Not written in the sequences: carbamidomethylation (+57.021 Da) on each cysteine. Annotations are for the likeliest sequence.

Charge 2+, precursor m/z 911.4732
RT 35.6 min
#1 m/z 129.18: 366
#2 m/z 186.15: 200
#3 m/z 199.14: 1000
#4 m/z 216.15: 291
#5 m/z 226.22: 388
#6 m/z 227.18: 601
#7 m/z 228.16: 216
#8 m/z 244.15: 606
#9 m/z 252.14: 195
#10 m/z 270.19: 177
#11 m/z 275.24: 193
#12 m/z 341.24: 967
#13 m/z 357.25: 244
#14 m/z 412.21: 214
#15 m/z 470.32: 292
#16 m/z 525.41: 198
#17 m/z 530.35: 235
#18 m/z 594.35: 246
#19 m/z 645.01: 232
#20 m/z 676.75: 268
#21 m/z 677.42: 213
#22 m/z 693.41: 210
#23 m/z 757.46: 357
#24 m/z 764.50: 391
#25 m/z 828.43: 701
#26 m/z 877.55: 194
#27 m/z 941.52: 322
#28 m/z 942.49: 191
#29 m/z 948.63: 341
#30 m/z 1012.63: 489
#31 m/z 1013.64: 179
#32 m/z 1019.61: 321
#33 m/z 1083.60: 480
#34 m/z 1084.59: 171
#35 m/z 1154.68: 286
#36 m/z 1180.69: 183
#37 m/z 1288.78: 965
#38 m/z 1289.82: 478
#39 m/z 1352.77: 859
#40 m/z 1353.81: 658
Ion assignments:
m/z 199.14: a2
m/z 341.24: b3
m/z 1352.77: y13
m/z 828.43: y7
m/z 1353.81: y13 13C
m/z 227.18: b2
m/z 1012.63: y9
m/z 1083.60: y10
m/z 129.18: y1-H2O
m/z 757.46: y6
m/z 941.52: y8
m/z 470.32: b4
m/z 1154.68: y11
m/z 676.75: y13^2
m/z 594.35: y5
m/z 275.24: y2
m/z 942.49: y8 13C
m/z 1013.64: y9 13C
m/z 1084.59: y10 13C
Possible peptides:
  IINEPTAAAIAYGM[Oxidation]DKK (very strong)
Formula: C80H132N20O26S; Monoisotopic mass: 1820.9342 Da; Matched intensity: 57%; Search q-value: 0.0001; Source protein: Uncharacterized protein (A0A913YB00); Protein's organism: Exaiptasia diaphana; Order not shown by the fragments: P5-T6, G13-D15

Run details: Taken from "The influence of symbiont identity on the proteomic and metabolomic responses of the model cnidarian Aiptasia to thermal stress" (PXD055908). Sampled organism(s): Exaiptasia diaphana. Recorded for this sample: material: host tissue fraction (symbionts removed). Protein digestion was performed with trypsin. MS2 spectra: HCD, acquired on Orbitrap Fusion Lumos. Expect fragment mass errors of up to 0.5 m/z.